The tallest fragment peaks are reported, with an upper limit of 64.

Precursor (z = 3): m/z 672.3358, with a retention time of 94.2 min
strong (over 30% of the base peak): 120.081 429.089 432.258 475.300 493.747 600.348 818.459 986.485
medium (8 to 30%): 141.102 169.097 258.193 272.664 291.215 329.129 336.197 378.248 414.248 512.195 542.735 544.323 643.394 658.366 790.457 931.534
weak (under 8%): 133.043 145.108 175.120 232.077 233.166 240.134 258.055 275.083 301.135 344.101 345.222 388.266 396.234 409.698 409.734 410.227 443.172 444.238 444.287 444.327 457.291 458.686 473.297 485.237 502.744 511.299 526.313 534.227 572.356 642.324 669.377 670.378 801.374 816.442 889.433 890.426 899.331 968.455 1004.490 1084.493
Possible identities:
1) [iTRAQ4plex]-LSSPAAFLPAC[Carbamidomethyl]NS[Phospho]PSK[iTRAQ4plex] (firm, 99%)
Modifications: an iTRAQ 4-plex tag on the N-terminus, carbamidomethylation on C11, phosphorylation on S13 and an iTRAQ 4-plex tag on K16 | Formula: C80[13C]6H140N21[15N]2O28PS | Precursor error: +0.9 ppm | Intensity explained: 79% | Protein match: C2 domain-containing protein 5 (C2CD5, Q86YS7) | Organism: Homo sapiens | Order not shown by the fragments: P4-A5, A6-F7, P9-A10, C11-S13
Assignments:
120.08  imm(F)
133.04  imm(C(cam))
141.10  int. PA-CO
145.11  whole tag
169.10  int. PA
232.08  int. AC[Carbamidomethyl]
240.13  int. PAA
258.19  b1
272.66  y4-H3PO4++
275.08  int. C[Carbamidomethyl]N
291.22  y1
329.13  int. PAC[Carbamidomethyl]
345.22  b2
378.25  y2
409.70  y6-H3PO4++
414.25  b3-H2O
432.26  b3
443.17  int. PAC[Carbamidomethyl]N
457.29  y3-H2O
458.69  y6++
475.30  y3
493.75  y8-H3PO4++
511.30  b4-H2O
534.23  y8-NH3++
542.74  y8++
544.32  y4-H3PO4
572.36  a5
600.35  b5
658.37  y5-H3PO4
790.46  a7
818.46  b7
889.43  y7-H3PO4
890.43  y7-H3PO4 13C
899.33  y6-NH3
931.53  b8
986.49  y8-H3PO4

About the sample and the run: Sample origin: Homo sapiens. IMAC phosphopeptide enrichment, iTRAQ labelling (metastatic 116/117, parent 114/115), SCX fractionation, reversed-phase LC-MS/MS on LTQ Orbitrap Velos with HCD or CID fragmentation. Protease: trypsin. Spectrometer: LTQ Orbitrap Velos.